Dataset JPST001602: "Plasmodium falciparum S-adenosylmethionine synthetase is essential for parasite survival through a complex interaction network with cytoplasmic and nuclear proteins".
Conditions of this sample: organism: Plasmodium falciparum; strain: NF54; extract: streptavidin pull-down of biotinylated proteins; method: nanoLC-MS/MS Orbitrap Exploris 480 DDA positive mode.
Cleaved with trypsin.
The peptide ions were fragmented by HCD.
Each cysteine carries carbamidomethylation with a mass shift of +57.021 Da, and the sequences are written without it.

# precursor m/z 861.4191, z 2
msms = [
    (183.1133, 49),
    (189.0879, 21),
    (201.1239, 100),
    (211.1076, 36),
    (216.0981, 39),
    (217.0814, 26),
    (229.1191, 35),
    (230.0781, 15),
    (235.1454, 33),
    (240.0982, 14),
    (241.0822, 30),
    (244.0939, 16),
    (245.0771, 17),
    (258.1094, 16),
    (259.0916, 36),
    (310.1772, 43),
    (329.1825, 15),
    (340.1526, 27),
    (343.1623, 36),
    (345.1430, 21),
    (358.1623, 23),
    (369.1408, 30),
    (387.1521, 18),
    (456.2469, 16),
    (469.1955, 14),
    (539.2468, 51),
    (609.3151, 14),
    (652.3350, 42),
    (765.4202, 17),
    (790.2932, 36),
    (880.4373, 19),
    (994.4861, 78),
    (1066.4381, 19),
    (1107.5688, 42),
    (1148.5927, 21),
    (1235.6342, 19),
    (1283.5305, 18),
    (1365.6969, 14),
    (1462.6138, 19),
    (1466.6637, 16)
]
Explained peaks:
| m/z | ion |
|---|---|
| 201.1239 | a2 |
| 211.1076 | b2-18 |
| 229.1191 | b2 |
| 230.0781 | int(ND) |
| 240.0982 | int(EQ-18) |
| 241.0822 | int(EE-18) |
| 258.1094 | int(EQ) |
| 259.0916 | int(EE) |
| 310.1772 | y2 |
| 340.1526 | b3-18 |
| 343.1623 | int(IND) |
| 358.1623 | b3 |
| 369.1408 | int(EEQ-18) |
| 387.1521 | int(EEQ) |
| 456.2469 | int(INDI) |
| 469.1955 | b4-18 |
| 539.2468 | y4 |
| 609.3151 | y10-18^2+ |
| 652.3350 | y5 |
| 765.4202 | y6 |
| 880.4373 | y7 |
| 994.4861 | y8 |
| 1107.5688 | y9 |
| 1235.6342 | y10 |
Possible peptides:
1. EVEEQINDIINDYK | 99%
Formula: C74H116N18O29 | Calculated mass: 1720.8156 Da | Precursor error: +4.7 ppm | Explained intensity: 67% | Measured neutral mass: 1720.824 Da | Residues whose order the peaks leave open: E1-V2, N11-D12, Y13-K14